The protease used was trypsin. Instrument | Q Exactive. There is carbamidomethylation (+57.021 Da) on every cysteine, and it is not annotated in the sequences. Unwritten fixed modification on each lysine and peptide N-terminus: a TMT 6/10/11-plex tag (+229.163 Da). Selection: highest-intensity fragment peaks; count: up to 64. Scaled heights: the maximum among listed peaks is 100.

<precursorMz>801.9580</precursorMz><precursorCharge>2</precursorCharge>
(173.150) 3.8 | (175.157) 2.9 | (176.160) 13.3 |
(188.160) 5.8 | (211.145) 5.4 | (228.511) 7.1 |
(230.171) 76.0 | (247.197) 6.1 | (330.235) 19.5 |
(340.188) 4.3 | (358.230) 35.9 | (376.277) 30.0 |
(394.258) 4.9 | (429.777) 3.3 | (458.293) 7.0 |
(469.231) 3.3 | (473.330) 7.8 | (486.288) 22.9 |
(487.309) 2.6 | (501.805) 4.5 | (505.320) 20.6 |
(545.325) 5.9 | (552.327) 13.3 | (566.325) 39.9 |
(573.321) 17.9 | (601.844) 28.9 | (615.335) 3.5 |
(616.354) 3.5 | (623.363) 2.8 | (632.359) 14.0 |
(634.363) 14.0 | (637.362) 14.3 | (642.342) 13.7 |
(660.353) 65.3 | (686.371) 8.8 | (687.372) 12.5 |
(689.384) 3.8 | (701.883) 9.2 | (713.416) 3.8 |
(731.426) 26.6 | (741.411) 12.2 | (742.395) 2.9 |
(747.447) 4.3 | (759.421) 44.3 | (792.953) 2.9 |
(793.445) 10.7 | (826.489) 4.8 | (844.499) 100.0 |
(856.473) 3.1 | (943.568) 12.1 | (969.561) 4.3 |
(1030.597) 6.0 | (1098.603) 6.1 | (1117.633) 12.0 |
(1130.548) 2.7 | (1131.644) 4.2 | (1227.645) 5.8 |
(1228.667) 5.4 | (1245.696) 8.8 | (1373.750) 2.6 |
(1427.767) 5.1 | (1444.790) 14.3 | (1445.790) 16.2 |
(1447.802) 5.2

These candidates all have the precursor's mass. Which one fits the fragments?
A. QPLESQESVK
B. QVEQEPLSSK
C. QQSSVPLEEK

Option C, QQSSVPLEEK. Compare the matched b and y ions: 4 for A, 4 for B and 18 for C.

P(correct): 99%
Assignments:
211.145	internal PL
230.171	whole tag
330.235	a1
340.188	internal PLE
358.230	b1
376.277	y1
458.293	a2
469.231	internal PLEE
486.288	b2
487.309	y2-H2O
505.320	y2
545.325	a3
573.321	b3
616.354	y3-H2O
632.359	a4
634.363	y3
642.342	b4-H2O
660.353	b4
731.426	a5
741.411	b5-H2O
742.395	b5-NH3
747.447	y4
759.421	b5
792.953	prec-H2O++
793.445	prec-NH3++
826.489	y5-H2O
844.499	y5
856.473	b6
943.568	y6
969.561	b7
1030.597	y7
1098.603	b8
1117.633	y8
1227.645	b9
1228.667	y9-NH3
1245.696	y9